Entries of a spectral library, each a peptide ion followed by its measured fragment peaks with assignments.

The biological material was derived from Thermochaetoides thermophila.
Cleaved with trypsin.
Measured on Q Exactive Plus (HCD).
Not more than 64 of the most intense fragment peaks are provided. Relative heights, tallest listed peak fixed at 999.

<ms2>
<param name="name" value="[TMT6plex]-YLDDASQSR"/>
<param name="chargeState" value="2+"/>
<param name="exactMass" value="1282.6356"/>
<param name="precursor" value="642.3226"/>
<mz>110.071 112.087 141.102 158.092 169.097 173.149 173.470 175.119 204.134 230.170 248.180 257.170 261.155 288.202 365.238 376.181 376.275 393.232 416.270 428.213 433.296 455.222 473.234 473.328 489.278 506.317 513.333 545.312 548.279 559.292 579.295 588.339 614.313 620.346 621.345 633.321 644.381 663.303 705.350 728.446 736.371 741.434 778.329 780.434 784.477 795.366 807.405 811.455 812.470 848.676 848.882 850.411 882.398 891.416 894.435 996.445 1024.544 1054.478 1081.552 1109.506 1111.495 1125.498 1126.511 1128.521</mz>
<intensity>590 73 67 77 63 80 248 353 122 999 363 180 349 70 195 111 374 258 69 80 69 125 493 80 114 73 232 360 392 84 84 92 74 114 160 221 591 304 94 102 384 174 87 75 189 127 162 73 624 71 117 77 62 536 109 214 69 265 64 170 97 124 672 639</intensity>
<assignment>"" "imm(R-NH3)" "" "y_1-NH3" "" "" "" "y_1" "" "whole tag" "" "" "" "" "a_1" "" "" "b_1" "" "" "" "" "" "" "" "b_2" "" "" "y_5" "" "" "" "" "" "b_3" "p-H2O^2" "" "y_6" "" "" "b_4" "" "y_7" "" "" "" "b_5" "" "" "" "" "" "" "y_8" "b_6" "" "" "" "" "" "" "" "" ""</assignment>
</ms2>
Probability: 99%

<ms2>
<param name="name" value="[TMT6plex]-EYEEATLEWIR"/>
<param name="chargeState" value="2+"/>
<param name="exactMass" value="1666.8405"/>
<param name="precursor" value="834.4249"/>
<mz>110.071 120.080 136.075 159.091 173.464 173.474 175.118 230.169 248.180 271.175 288.201 326.169 331.216 359.211 376.275 457.254 471.251 474.280 522.274 524.262 543.307 604.304 639.030 648.363 651.316 664.336 686.056 686.392 703.370 761.346 780.358 792.397 795.369 812.412 813.428 817.455 825.420 828.768 836.457 851.394 888.495 915.499 925.494 934.428 941.494 952.442 1017.538 1047.518 1064.533 1065.531 1067.579 1081.575 1146.576 1173.142 1194.569 1309.638 1380.658 1399.721 1438.674 1493.710 1509.715 1510.718 1512.727 1513.726</mz>
<intensity>196 365 147 429 557 167 623 948 376 138 101 105 221 449 284 125 185 413 151 115 410 137 110 197 291 101 113 117 140 120 308 177 143 148 172 117 314 104 113 286 288 128 341 243 143 507 321 134 106 277 456 106 330 138 999 515 179 154 248 122 194 666 707 743</intensity>
<assignment>"" "" "imm(Y)" "imm(W)" "" "" "y_1" "whole tag" "" "y_2-NH3" "y_2" "" "a_1" "b_1" "" "y_3-NH3" "" "y_3" "b_2" "" "" "" "" "" "b_3" "" "" "" "" "" "b_4" "" "" "" "" "y_6" "p-H2O^2" "" "" "b_5" "y_7" "" "" "b_6-H2O" "" "b_6" "y_8" "b_7-H2O" "" "b_7" "" "" "y_9" "" "b_8" "y_10" "b_9" "" "" "" "" "" "" ""</assignment>
</ms2>
Probability: 99%